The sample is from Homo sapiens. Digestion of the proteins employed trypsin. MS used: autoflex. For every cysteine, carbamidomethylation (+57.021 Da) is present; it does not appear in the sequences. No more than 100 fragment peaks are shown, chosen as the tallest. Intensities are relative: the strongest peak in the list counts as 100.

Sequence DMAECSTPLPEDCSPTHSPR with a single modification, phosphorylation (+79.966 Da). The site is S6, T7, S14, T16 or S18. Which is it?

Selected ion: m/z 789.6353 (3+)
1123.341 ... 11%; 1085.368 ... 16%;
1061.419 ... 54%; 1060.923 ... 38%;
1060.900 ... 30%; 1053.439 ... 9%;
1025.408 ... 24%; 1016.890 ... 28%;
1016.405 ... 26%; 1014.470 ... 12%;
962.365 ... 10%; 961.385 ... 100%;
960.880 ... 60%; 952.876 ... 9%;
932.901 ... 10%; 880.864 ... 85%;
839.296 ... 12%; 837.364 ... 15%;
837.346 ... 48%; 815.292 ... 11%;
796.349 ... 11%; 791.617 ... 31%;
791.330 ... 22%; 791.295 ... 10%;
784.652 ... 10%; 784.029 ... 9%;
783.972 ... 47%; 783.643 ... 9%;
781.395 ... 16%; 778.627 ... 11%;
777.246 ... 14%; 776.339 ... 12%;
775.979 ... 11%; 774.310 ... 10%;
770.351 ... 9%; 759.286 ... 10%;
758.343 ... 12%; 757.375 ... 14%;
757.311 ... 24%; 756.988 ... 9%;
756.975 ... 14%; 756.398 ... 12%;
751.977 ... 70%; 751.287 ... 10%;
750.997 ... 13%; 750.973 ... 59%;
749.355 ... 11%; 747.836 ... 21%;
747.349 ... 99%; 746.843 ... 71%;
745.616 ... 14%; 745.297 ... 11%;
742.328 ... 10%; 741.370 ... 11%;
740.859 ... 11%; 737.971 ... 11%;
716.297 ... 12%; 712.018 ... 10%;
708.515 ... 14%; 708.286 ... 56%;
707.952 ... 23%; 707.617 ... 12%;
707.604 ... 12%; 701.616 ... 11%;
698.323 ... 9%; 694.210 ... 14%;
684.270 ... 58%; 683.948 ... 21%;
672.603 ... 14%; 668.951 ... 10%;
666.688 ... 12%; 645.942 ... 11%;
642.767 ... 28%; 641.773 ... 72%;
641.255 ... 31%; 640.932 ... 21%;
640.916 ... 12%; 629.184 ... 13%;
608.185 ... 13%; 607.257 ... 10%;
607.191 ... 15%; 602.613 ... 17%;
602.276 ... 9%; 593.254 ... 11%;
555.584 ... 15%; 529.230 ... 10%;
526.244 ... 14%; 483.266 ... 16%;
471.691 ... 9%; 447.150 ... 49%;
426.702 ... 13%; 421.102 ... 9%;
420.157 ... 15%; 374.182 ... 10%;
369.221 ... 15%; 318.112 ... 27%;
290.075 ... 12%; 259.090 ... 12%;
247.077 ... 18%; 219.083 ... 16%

The position is T7, as in DMAECST[Phospho]PLPEDCSPTHSPR. The ion evidence from b(6) at 694.210 and y(14)²⁺ at 837.346 matches a modified T7 and not a modification on S6. y(11)²⁺ at 641.773, y(13)²⁺ at 746.843 and y(7) at 781.395 can be matched with the modification on T7, but not with it on S14. T7 accounts for y(11)²⁺ at 641.773, y(13)²⁺ at 746.843 and y(7) at 781.395, which T16 cannot do.

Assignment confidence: 0.95
Ions assigned:
781.395,y(7)
593.254,y(10)²⁺
641.773,y(11)²⁺
698.323,y(12)²⁺
746.843,y(13)²⁺
837.346,y(14)²⁺
880.864,y(15)²⁺
960.880,y(16)²⁺
1025.408,y(17)²⁺
1060.923,y(18)²⁺
707.617,y(18)³⁺
247.077,b(2)
318.112,b(3)
447.150,b(4)
607.191,b(5)
694.210,b(6)
1085.368,b(9)
1016.405,y(17)-H2O²⁺
1016.890,y(17)-NH3²⁺
777.246,b(7)-H3PO4
219.083,a(2)
756.988,precursor-H3PO4³⁺
783.643,precursor-H2O³⁺
783.972,precursor-NH3³⁺
707.952,y(18)³⁺+i
708.286,y(18)³⁺+2i
747.349,y(13)²⁺+i
961.385,y(16)²⁺+i
1061.419,y(18)²⁺+i